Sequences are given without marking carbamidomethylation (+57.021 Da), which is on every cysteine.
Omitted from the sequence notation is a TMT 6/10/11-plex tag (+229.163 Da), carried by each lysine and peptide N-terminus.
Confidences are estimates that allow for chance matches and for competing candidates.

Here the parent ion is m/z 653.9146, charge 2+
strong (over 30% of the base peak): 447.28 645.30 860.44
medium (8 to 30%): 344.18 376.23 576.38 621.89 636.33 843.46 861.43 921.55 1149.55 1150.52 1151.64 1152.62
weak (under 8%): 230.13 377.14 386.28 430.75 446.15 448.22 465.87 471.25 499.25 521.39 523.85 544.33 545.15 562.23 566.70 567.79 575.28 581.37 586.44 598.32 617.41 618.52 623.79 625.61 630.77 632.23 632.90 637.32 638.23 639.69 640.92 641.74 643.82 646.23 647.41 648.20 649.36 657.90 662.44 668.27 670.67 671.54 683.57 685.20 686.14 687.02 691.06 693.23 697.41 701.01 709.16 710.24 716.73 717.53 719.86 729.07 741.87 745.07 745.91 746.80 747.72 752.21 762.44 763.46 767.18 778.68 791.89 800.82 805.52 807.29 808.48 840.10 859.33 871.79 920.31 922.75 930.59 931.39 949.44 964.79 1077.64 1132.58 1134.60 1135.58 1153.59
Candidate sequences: {"RIVFDAK": 0.99}
Mass error: -2.1 ppm
Intensity explained: 54%
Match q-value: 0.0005
Residues whose order the peaks leave open: none
Annotation: y1 (376.23), y2 (447.28), y3 (562.23), y5 (808.48), y6 (921.55), b1 (386.28), b3 (598.32), b5 (860.44), b6 (931.39), y3-H2O (544.33), b5-NH3 (843.46), parent-H2O(2+) (645.30), y1 isotope (377.14), y2 isotope (448.22), b5 isotope (861.43)

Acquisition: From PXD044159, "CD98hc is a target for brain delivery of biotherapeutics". Species: Homo sapiens. The study engineers an Fc-based transport vehicle binding CD98hc (SLC3A2) to carry antibodies across the blood-brain barrier, and characterises its kinetics and biodistribution in knock-in mice and cynomolgus monkeys. These runs are TMT-multiplexed proteomics of isolated brain vessels (capillaries), likely used to profile membrane transporter targets such as CD98hc at the blood-brain barrier. The runs are two TMT sets, each split into 8 high-pH fractions. Digested with trypsin. Mass spectrometer Orbitrap Fusion, fragmentation CID. Fragment masses are of low resolution, good to about 0.5 m/z.